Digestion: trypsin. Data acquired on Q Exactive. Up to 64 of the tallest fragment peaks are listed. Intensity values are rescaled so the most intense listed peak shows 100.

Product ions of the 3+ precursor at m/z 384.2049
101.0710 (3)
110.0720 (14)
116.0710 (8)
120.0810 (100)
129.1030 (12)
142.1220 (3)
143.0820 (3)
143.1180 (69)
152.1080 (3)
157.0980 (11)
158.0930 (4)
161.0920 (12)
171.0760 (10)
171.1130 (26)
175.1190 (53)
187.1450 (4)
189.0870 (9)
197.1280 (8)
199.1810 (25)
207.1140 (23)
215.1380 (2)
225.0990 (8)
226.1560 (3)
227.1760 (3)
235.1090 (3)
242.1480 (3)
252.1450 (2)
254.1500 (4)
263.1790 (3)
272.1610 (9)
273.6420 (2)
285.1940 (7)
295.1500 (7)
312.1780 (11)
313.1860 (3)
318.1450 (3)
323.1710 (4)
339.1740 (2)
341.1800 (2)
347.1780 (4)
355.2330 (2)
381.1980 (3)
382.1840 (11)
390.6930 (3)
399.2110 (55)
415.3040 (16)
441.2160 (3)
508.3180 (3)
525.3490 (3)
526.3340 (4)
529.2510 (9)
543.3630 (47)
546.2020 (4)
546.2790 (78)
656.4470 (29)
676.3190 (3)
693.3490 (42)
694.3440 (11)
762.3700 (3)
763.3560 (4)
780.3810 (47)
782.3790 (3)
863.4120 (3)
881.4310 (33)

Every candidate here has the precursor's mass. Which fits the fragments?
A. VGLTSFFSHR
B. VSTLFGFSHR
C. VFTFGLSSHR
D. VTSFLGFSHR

A. Counting the matched b and y ions gives 12 for A, 5 for B, 3 for C and 5 for D.

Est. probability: 99%
Fragment assignments:
- Imm-H, 110.0720
- Imm-F, 120.0810
- a(2), 129.1030
- internal GL-CO, 143.1180
- b(2), 157.0980
- y(1)-NH3, 158.0930
- internal TS-CO, 161.0920
- internal TS-H2O, 171.0760
- internal GL, 171.1130
- y(1), 175.1190
- internal LT-CO, 187.1450
- internal TS, 189.0870
- internal LT-H2O, 197.1280
- internal SF-CO, 207.1140
- internal LT, 215.1380
- internal SH, 225.0990
- internal SF, 235.1090
- internal GLT-H2O, 254.1500
- internal GLT, 272.1610
- y(4)++, 273.6420
- y(2)-NH3, 295.1500
- y(2), 312.1780
- y(5)++, 347.1780
- y(3)-H2O, 381.1980
- y(3)-NH3, 382.1840
- y(6)++, 390.6930
- y(3), 399.2110
- y(7)++, 441.2160
- y(4)-NH3, 529.2510
- y(4), 546.2790
- y(5)-NH3, 676.3190
- y(5), 693.3490
- y(6)-H2O, 762.3700
- y(6)-NH3, 763.3560
- y(6), 780.3810
- y(7)-H2O, 863.4120
- y(7), 881.4310